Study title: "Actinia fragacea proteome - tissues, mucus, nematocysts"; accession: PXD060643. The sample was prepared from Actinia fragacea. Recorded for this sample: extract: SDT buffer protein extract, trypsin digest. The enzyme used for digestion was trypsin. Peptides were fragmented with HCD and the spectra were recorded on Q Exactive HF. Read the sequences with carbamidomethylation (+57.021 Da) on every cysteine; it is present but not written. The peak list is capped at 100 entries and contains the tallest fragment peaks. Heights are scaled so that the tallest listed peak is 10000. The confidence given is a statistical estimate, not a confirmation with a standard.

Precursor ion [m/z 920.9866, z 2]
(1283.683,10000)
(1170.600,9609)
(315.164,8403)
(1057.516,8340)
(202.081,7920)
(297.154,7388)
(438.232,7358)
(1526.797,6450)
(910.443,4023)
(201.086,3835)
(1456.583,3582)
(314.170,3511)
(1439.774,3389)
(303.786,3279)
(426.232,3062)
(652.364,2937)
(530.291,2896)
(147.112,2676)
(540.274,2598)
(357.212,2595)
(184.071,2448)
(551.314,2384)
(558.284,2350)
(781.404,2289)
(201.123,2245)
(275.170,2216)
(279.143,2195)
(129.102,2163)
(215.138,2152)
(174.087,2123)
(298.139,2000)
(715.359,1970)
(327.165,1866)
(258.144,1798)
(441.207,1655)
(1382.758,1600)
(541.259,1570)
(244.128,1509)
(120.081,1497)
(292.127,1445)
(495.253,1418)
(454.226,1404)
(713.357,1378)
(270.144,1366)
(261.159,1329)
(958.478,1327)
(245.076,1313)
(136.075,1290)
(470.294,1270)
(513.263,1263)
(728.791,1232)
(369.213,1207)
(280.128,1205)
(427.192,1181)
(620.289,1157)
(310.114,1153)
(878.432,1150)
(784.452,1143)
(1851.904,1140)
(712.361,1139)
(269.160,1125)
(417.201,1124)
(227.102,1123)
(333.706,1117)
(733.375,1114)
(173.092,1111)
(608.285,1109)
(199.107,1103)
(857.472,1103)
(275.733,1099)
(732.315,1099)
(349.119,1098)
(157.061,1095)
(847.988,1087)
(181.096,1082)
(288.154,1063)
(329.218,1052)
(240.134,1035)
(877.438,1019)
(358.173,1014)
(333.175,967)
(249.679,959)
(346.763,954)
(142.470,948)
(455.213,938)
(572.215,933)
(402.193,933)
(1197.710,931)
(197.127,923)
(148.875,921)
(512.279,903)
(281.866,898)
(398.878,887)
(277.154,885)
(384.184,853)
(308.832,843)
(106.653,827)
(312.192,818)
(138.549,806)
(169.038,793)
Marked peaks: 120.081 is immonium F; 129.102 is y1-18; 136.075 is immonium Y; 147.112 is y1; 174.087 is a2; 184.071 is b2-18; 197.127 is TL-18 internal; 201.123 is SI internal; 202.081 is b2; 215.138 is TL internal; 244.128 is SGV internal; 258.144 is y2-17; 261.159 is LF internal; 270.144 is SIS-18 internal; 275.170 is y2; 277.154 is LY internal; 288.154 is SIS internal; 292.127 is YQ internal; 297.154 is b3-18; 298.139 is b3-17; 315.164 is b3; 357.212 is ISGV internal; 384.184 is b4-18; 402.193 is b4; 438.232 is y3; 441.207 is b5-18; 530.291 is a6; 540.274 is b6-18; 541.259 is b6-17; 551.314 is y4; 558.284 is b6; 652.364 is y5; 781.404 is y6; 784.452 is b8; 910.443 is y7; 1057.516 is y8; 1170.600 is y9; 1283.683 is y10; 1382.758 is y11; 1439.774 is y12; 1526.797 is y13
Call: NSISGVILFEETLYQK
Confidence: 99%
Runners-up: n/a
Modifications: none
Theoretical neutral mass: 1839.9618 Da
Precursor mass error: -1.7 ppm
Explained intensity: 62%
Bond coverage: 14 of 15
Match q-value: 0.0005
From protein: Fructose-bisphosphate aldolase (LOC116288771, A0A6P8H7K2)
Neutral mass: 1839.959 Da
Order not shown by the fragments: N1-S2